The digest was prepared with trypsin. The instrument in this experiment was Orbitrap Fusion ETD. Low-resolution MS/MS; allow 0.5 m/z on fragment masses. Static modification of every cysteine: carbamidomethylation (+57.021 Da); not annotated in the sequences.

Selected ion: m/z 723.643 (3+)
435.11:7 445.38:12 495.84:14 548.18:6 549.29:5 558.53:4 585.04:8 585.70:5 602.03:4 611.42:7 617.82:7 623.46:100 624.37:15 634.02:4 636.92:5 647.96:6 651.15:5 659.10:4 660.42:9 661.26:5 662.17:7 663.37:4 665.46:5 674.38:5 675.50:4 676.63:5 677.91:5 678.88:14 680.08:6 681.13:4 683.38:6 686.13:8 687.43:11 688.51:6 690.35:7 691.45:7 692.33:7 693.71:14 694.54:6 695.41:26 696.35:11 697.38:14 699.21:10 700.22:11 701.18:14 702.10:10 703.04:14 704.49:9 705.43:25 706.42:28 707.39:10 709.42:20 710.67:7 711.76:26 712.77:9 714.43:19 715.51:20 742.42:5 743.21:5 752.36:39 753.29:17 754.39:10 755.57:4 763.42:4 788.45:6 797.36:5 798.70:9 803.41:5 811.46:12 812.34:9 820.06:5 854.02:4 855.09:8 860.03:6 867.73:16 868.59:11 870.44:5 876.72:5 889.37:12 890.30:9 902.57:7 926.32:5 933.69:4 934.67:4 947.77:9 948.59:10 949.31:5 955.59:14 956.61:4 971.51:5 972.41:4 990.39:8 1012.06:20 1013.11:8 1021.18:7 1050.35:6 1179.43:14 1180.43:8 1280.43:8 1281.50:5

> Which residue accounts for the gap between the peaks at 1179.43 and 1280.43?
The match is threonine (T): gap 101.00, residue mass 101.05.

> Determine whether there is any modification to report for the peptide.
No, none.

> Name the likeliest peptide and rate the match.
#1 WDDRSCTEETHGFICQK: 99%

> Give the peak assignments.
623.46: y(15)+++
752.36: y(6)
695.41: y(5)
709.42: b(11)++
1012.06: b(16)++
753.29: y(6) iso1
495.84: y(8)++
1179.43: b(9)
889.37: y(7)
445.38: y(7)++
811.46: b(13)++
696.35: y(5) iso1
947.77: b(15)++
660.42: b(5)
798.70: y(13)++
890.30: y(7) iso1
1180.43: b(9) iso1
585.04: y(14)+++
1280.43: b(10)
990.39: y(8)
435.11: y(3)
548.18: y(4)
1050.35: b(8)
1281.50: b(10) iso1

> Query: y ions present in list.
y3, y4, y5, y6, y7, y8, y13, y14 and y15.